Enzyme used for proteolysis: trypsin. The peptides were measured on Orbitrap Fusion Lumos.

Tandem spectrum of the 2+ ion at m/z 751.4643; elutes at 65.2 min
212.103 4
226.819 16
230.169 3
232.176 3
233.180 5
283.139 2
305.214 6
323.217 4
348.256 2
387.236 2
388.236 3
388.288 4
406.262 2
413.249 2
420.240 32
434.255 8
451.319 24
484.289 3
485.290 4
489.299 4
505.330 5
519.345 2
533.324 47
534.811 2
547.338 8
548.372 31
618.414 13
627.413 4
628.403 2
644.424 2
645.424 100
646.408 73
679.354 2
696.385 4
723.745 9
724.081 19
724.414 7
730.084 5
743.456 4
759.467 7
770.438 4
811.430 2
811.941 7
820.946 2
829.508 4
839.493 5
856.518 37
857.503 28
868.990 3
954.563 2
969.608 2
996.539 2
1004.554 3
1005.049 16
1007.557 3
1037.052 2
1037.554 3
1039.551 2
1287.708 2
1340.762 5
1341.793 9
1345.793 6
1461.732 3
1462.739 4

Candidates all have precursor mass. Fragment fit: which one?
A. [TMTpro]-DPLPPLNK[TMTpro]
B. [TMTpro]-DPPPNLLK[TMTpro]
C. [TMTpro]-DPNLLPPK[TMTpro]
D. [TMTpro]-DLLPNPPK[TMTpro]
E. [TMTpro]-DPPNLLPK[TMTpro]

D

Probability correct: 0.99
Ion assignments:
| m/z | ion |
|---|---|
| 451.319 | y1+ |
| 548.372 | y2+ |
| 645.424 | y3+ |
| 759.467 | y4+ |
| 856.518 | y5+ |
| 969.608 | y6+ |
| 420.240 | b1+ |
| 533.324 | b2+ |
| 646.408 | b3+ |
| 743.456 | b4+ |
| 857.503 | b5+ |
| 954.563 | b6+ |
| 627.413 | y3-H2O+ |
| 628.403 | b3-H2O+ |
| 839.493 | b5-H2O+ |
| 505.330 | a2+ |
| 618.414 | a3+ |
| 829.508 | a5+ |
| 212.103 | internal PN |
| 305.214 | whole tag |